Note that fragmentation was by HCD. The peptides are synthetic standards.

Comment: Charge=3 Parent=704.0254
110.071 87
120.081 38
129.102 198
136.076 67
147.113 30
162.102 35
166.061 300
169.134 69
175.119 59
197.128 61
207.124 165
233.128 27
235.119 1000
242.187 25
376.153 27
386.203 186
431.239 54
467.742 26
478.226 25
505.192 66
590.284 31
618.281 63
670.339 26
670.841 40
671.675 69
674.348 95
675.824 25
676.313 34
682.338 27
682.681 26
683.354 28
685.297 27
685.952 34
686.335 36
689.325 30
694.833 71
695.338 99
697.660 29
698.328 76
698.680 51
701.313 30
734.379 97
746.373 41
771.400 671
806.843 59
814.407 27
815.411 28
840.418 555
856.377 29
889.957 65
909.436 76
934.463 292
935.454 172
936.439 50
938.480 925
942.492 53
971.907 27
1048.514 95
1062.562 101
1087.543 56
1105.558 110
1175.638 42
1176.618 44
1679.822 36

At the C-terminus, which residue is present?
Arginine, R.

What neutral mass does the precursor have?
Using (m/z − 1.00728) × 3, the mass is 2109.054 Da.

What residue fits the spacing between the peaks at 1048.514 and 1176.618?
The two peaks differ by 128.104; this matches lysine (K), residue mass 128.095.

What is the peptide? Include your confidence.
PHPVPDYELKYPPVSSER (confidence 0.99)

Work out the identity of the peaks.
110.071,imm H
136.076,imm Y
169.134,int. PV-CO
175.119,y1+
197.128,int. PV
207.124,a2+
235.119,b2+
242.187,int. LK
376.153,int. PDY
386.203,y7++
431.239,b4+
467.742,y8++
478.226,y4+
505.192,int. PDYE
618.281,int. PDYEL
670.339,b11++
670.841,b11++ isotope
671.675,y17+++
674.348,y6+
701.313,int. PVPDYE
734.379,y12++
746.373,int. PDYELK
771.400,y7+
840.418,y14++
889.957,y15++
934.463,y8+
938.480,y16++
1048.514,b9+
1062.562,y9+
1175.638,y10+
1176.618,b10+
1679.822,y14+